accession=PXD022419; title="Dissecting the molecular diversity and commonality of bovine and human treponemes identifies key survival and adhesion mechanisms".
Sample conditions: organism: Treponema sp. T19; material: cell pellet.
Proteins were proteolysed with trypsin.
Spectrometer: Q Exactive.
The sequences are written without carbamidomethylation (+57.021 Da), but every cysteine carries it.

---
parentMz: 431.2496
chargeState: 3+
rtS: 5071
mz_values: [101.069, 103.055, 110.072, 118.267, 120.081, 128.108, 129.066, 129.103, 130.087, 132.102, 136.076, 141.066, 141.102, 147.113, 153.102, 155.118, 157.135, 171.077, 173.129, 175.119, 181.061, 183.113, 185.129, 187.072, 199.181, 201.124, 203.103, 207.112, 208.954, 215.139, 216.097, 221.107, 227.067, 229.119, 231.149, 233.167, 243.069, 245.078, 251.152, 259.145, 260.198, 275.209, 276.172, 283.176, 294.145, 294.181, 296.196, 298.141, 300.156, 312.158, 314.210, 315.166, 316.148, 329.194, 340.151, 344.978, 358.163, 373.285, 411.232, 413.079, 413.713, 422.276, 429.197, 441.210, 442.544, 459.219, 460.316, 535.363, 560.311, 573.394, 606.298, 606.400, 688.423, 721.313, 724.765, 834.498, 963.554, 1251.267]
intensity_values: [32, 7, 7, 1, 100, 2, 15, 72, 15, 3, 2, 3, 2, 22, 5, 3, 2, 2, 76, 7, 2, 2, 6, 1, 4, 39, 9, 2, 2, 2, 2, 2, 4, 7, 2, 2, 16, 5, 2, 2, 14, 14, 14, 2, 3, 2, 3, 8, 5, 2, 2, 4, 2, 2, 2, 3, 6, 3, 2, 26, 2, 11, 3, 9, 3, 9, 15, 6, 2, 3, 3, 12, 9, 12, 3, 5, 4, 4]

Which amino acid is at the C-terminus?
The residue is lysine (K).

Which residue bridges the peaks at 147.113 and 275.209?
The spacing comes out at 128.096. That corresponds to lysine (K), residue mass 128.095.

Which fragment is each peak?
147.113: y(1) | 275.209: y(2) | 422.276: y(3) | 535.363: y(4) | 606.400: y(5) | 963.554: y(8) | 129.066: b(2) | 216.097: b(3) | 129.103: y(1)-18 | 130.087: y(1)-17 | 101.069: a(2) | 300.156: internal DIA | 340.151: internal LED-18 | 358.163: internal LED | 429.197: internal EDIA | 120.081: immonium F

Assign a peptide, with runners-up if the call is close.
GASLEDIALFKK
Confidence: 0.99
Not ruled out: nothing close
Another precursor seems to contribute: KADGSFDLSLLK (3+, m/z 431.91): 260.198: y(2) | 315.166: b(3) | 373.285: y(3) | 459.219: b(5) | 460.316: y(4) | 688.423: y(6) | 721.313: b(7)